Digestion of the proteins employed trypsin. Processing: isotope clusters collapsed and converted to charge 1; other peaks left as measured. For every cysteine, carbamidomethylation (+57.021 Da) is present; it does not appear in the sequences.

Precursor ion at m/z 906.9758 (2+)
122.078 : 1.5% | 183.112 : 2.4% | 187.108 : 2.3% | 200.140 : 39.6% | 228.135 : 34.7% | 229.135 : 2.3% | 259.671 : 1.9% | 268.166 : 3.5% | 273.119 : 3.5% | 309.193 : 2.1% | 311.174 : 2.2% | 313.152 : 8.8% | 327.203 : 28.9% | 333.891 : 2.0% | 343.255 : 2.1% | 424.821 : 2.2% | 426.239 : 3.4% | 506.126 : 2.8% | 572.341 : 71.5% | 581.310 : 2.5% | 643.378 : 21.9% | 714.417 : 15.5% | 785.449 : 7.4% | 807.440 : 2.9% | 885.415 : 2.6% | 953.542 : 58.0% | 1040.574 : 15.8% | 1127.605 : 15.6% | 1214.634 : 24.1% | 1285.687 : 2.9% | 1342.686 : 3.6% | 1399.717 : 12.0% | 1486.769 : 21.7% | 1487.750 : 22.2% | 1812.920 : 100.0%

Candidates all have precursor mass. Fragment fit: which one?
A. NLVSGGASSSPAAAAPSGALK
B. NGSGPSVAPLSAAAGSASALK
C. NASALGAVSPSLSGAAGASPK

NLVSGGASSSPAAAAPSGALK, labeled A.

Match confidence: confident, 99%
Annotated peaks: 187.108 int(VS), 200.140 a2, 228.135 b2, 273.119 int(SGGA), 309.193 b3-H2O, 311.174 int(PAAA), 313.152 int(APSG), 327.203 b3, 572.341 y6, 581.310 b7-H2O, 643.378 y7, 714.417 y8, 785.449 y9, 953.542 y11, 1040.574 y12, 1127.605 y13, 1214.634 y14, 1285.687 y15, 1342.686 y16, 1399.717 y17